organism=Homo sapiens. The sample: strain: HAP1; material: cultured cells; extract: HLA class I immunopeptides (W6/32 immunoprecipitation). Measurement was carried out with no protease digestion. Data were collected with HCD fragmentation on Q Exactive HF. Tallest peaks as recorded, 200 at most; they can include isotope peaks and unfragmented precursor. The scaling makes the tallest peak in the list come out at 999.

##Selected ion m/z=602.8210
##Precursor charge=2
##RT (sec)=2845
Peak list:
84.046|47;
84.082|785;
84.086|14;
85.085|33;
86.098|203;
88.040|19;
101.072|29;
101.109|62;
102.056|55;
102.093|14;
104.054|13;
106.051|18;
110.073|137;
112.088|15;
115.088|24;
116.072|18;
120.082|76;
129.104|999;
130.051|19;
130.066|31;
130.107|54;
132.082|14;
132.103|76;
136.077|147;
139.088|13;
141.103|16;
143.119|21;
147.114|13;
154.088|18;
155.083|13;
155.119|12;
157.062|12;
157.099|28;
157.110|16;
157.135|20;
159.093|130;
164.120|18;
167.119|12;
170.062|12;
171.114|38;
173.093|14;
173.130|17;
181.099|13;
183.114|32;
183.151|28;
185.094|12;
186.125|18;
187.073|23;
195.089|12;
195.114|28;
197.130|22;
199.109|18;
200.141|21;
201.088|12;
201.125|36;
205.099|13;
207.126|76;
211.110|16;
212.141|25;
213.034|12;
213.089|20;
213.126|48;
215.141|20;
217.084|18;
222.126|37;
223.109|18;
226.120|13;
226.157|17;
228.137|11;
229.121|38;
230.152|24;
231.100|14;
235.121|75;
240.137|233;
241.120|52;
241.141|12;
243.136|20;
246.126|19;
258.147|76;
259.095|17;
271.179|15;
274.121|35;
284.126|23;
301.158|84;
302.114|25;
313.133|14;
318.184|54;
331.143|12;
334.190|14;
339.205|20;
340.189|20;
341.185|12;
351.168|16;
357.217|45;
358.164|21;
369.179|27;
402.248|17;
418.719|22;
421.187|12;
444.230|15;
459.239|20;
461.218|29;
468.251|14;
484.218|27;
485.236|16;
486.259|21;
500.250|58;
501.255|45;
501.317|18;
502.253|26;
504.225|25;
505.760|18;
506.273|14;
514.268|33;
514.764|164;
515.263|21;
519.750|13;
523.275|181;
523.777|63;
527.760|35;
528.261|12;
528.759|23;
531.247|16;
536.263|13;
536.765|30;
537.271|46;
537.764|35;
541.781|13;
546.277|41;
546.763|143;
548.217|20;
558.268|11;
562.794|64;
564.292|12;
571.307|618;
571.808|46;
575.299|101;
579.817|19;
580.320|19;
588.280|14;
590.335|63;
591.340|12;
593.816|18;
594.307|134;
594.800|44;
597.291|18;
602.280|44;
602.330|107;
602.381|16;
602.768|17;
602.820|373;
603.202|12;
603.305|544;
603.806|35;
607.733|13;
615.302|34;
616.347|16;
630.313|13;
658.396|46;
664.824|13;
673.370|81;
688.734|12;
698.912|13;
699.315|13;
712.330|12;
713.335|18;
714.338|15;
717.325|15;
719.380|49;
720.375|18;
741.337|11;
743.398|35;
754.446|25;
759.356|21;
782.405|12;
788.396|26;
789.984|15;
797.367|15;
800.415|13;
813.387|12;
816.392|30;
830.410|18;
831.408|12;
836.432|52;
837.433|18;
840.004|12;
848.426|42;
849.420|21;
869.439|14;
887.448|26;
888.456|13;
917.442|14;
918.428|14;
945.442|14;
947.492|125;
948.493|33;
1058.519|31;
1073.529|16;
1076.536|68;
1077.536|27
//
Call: KEVEEKGSWL - 0.99
Chemical formula: C54H85N13O18
Monoisotopic mass: 1203.6136 Da
Share of listed intensity explained: 35%
Species: Homo sapiens
Assigned peaks: 84.046: imm. E-H2O, 84.082: imm. K-NH3, 85.085: imm. K-NH3 isotope, 86.098: imm. L/I, 101.109: a1, 102.056: imm. E, 132.103: y1, 159.093: imm. W, 230.152: a2, 240.137: b2-H2O, 241.120: b2-NH3, 241.141: b2-H2O isotope, 258.147: b2, 313.133: internal-GSW-H2O, 318.184: y2, 331.143: internal-GSW, 339.205: b3-H2O, 340.189: b3-NH3, 357.217: b3, 358.164: internal-EVE, 444.230: b8++, 459.239: internal-KGSW, 468.251: b4-H2O, 486.259: b4, 537.271: b9++, 537.764: b9++ isotope, 590.335: y5, 591.340: y5 isotope, 593.816: parent-H2O++, 594.307: parent-NH3++, 594.800: parent-NH3++ isotope, 597.291: b5-H2O, 602.820: parent++, 615.302: b5, 719.380: y6, 720.375: y6 isotope, 743.398: b6, 782.405: b7-H2O, 800.415: b7, 830.410: y7-H2O, 831.408: y7-H2O isotope, 848.426: y7, 849.420: y7 isotope, 869.439: b8-H2O, 887.448: b8, 888.456: b8 isotope, 947.492: y8, 948.493: y8 isotope, 1058.519: y9-H2O, 1073.529: b9, 1076.536: y9, 1077.536: y9 isotope